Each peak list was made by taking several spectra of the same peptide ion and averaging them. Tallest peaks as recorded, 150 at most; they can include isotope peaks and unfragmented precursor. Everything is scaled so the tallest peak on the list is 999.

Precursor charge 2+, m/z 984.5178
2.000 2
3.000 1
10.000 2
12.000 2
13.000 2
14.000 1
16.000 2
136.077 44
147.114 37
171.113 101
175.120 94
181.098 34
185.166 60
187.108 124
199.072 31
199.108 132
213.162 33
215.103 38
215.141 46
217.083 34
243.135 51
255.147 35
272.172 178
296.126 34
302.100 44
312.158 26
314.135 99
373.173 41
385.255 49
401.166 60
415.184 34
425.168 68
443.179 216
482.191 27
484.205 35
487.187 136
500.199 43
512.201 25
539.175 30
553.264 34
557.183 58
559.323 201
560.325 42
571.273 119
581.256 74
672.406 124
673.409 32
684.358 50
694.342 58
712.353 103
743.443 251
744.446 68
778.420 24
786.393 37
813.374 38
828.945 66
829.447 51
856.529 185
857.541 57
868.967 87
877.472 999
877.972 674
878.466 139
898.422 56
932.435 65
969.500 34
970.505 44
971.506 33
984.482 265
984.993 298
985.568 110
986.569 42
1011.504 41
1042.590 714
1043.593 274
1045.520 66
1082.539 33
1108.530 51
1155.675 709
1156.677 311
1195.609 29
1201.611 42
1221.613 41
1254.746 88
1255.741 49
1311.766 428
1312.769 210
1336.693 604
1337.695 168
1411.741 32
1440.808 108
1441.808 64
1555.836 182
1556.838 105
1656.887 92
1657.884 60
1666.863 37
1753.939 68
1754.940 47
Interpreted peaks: 175.120 y1 +R, 272.172 y2 +P, 385.255 y3 +L, 559.323 y5 +SS, 672.406 y6 +L, 743.443 y7 +A, 856.529 y8 +I, 1042.590 y10 +GE, 1155.675 y11 +L, 1254.746 y12 +V, 1311.766 y13 +G, 1440.808 y14 +E, 1555.836 y15 +N[Deamidated], 778.420 y15^2+, 1656.887 y16 +T, 828.945 y16^2+, 1753.939 y17 +P, 877.472 y17^2+, 215.103 b2 +DV, 312.158 b3 +P, 255.147 y2-17, 868.967 y17-17^2+, 187.108 a2, 171.113 internal-LG, 181.098 internal-PT-18, 185.166 internal-VL-28, 199.072 internal-TN[Deamidated]-18, 199.108 internal-PT, 213.162 internal-VL, 215.141 internal-EI-28, 217.083 internal-TN[Deamidated], 243.135 internal-EI, 296.126 internal-PTN[Deamidated]-18, 302.100 internal-N[Deamidated]EG, 314.135 internal-PTN[Deamidated], 401.166 internal-N[Deamidated]EGV, 443.179 internal-PTN[Deamidated]E, 500.199 internal-PTN[Deamidated]EG, 560.325 y5 iso1, 673.409 y6 iso1, 744.446 y7 iso1, 829.447 y16^2+ iso1, 857.541 y8 iso1, 877.972 y17^2+ iso1, 878.466 y17^2+ iso2, 1043.593 y10 iso1, 1156.677 y11 iso1, 1255.741 y12 iso1, 1312.769 y13 iso1, 1441.808 y14 iso1, 1556.838 y15 iso1, 1657.884 y16 iso1, 1754.940 y17 iso1
Proposed sequence: DVPTN[Deamidated]EGVLGEIALSSLPR (confidence 99%)
PTMs: deamidation on N5; Calculated mass: 1967.0211 Da; Share of listed intensity explained: 72%; Backbone bonds with an ion: 15 of 18

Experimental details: The sample analysed here came from Escherichia coli. The fragmentation method was HCD.